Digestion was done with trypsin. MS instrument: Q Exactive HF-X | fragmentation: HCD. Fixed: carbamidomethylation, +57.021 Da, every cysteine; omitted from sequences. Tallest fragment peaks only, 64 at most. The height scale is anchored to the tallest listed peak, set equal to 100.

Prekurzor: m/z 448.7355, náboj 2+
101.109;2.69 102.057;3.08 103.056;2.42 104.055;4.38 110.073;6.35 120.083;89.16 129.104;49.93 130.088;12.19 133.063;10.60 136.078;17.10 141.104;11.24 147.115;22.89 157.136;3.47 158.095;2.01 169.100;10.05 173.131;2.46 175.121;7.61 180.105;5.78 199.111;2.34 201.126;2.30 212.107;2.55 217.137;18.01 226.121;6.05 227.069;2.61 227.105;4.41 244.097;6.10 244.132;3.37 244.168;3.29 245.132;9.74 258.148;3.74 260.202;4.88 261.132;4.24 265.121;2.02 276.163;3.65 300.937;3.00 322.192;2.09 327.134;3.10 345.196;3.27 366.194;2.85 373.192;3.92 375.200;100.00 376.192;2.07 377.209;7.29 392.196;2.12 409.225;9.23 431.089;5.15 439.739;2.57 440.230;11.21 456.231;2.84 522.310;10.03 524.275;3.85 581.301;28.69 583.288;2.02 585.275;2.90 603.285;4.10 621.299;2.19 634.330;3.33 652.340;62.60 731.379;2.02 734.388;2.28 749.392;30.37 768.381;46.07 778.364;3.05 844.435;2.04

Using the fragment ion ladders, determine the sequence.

The precursor, m/z 448.7355 with charge state 2+, has neutral mass 895.456 Da.

y ladder, read from the C-terminal end, beginning with water plus a proton (19.018):
y1 147.115: +128.097 = K
y2 276.163: +129.048 = E
y3 377.209: +101.046 = T
y4 524.275: +147.066 = F
y5 581.301: +57.026 = G
y6 652.340: +71.039 = A
y7 749.392: +97.052 = P
MH+ exceeds the last y ion by 147.07, corresponding to F

b ions in order from the N-terminus, measured from a proton (1.007):
b2 245.132: +244.125 = a gap consistent with F + P, or L/I + M
b(n) 373.192: +128.060 = a gap consistent with Q, or A + G

The assignment is FPAGFTEK, and calculation gives its mass as 895.444 Da.

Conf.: confident
Peak identities:
mz,ion
147.115,y1
276.163,y2
377.209,y3
524.275,y4
581.301,y5
652.340,y6
749.392,y7
375.200,y7++
245.132,b2
373.192,b4
129.104,y1-H2O
130.088,y1-NH3
258.148,y2-H2O
634.330,y6-H2O
731.379,y7-H2O
366.194,y7-H2O++
217.137,a2
345.196,a4
141.104,int PA-CO
169.100,int PA
226.121,int PAG
603.285,int PAGFTE
101.109,Imm-K
102.057,Imm-E
120.083,Imm-F